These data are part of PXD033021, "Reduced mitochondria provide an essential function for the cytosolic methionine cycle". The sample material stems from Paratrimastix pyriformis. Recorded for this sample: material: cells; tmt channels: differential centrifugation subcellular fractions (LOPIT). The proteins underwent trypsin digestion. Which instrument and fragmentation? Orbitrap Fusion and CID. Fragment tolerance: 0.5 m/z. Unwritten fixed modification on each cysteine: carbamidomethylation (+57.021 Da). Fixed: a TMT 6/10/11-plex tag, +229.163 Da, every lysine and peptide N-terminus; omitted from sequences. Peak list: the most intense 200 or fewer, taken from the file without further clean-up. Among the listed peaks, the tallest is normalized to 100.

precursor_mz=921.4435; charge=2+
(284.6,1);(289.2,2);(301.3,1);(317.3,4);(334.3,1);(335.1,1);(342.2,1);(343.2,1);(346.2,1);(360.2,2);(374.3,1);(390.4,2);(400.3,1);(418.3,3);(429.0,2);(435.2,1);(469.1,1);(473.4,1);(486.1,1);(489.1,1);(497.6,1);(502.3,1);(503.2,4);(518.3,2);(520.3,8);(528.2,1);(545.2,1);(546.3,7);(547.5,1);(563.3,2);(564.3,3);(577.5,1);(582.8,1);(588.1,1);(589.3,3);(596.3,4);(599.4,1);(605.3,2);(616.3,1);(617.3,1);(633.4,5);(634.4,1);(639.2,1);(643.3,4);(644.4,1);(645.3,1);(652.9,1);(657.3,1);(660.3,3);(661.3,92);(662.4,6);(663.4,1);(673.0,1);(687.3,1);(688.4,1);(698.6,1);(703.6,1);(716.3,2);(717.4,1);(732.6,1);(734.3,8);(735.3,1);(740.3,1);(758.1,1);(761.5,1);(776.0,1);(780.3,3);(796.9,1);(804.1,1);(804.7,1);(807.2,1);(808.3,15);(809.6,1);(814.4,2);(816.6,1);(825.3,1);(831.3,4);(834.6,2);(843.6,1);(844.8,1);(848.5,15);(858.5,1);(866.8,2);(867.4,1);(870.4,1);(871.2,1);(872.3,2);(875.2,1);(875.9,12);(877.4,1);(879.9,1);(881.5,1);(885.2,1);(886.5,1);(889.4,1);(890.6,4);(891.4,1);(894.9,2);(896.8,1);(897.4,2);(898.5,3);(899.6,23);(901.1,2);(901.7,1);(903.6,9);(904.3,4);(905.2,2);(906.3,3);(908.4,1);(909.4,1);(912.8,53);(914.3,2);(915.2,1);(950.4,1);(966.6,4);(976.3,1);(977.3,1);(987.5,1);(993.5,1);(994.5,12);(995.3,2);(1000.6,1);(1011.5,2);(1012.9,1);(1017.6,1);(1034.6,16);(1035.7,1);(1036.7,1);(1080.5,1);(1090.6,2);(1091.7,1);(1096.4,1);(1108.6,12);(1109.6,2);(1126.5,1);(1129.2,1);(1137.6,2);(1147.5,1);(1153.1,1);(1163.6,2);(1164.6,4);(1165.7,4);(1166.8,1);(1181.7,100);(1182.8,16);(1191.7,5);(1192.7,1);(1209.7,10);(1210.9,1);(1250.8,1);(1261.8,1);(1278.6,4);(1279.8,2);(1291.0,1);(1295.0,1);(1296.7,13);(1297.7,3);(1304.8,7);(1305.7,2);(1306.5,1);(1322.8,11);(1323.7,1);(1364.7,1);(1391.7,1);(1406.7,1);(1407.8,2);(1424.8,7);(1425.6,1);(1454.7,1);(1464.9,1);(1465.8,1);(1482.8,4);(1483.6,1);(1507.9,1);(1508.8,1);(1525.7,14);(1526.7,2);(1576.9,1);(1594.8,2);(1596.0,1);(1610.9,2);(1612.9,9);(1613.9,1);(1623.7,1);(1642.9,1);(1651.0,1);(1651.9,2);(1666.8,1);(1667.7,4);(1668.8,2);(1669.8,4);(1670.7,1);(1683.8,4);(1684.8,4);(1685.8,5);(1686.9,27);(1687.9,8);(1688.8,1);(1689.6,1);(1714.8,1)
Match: STQDFWNTLCQGR
Estimated confidence: secure
PTMs: only the fixed ones
Precursor mass error: -0.3 ppm
Explained intensity: 64%
Bond coverage: 11 of 12
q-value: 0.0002
From protein: 6-deoxyerythronolide-B synthase EryA1 (PAPYR_2110, A0ABQ8UUU9)
Protein positions: 2445-2457
Organism: Paratrimastix pyriformis
Fragment ions: 289.2: a1+, 317.3: b1+, 390.4: a2+, 418.3: b2+, 503.2: y4-NH3+, 518.3: a3+, 520.3: y4+, 546.3: b3+, 547.5: b3+ isotope, 643.3: b4-H2O+, 661.3: b4+, 662.4: b4+ isotope, 734.3: y6+, 735.3: y6+ isotope, 780.3: a5+, 808.3: b5+, 848.5: y7+, 912.8: p-H2O++, 966.6: a6+, 994.5: b6+, 1034.6: y8+, 1035.7: y8+ isotope, 1090.6: b7-H2O+, 1091.7: b7-H2O+ isotope, 1108.6: b7+, 1109.6: b7+ isotope, 1164.6: y9-NH3+, 1165.7: y9-NH3+ isotope, 1181.7: y9+, 1182.8: y9+ isotope, 1191.7: b8-H2O+, 1192.7: b8-H2O+ isotope, 1209.7: b8+, 1278.6: y10-H2O+, 1279.8: y10-H2O+ isotope, 1296.7: y10+, 1297.7: y10+ isotope, 1304.8: b9-H2O+, 1322.8: b9+, 1323.7: b9+ isotope, 1424.8: y11+, 1425.6: y11+ isotope, 1482.8: b10+, 1483.6: b10+ isotope, 1525.7: y12+, 1526.7: y12+ isotope, 1667.7: b12+, 1668.8: b12+ isotope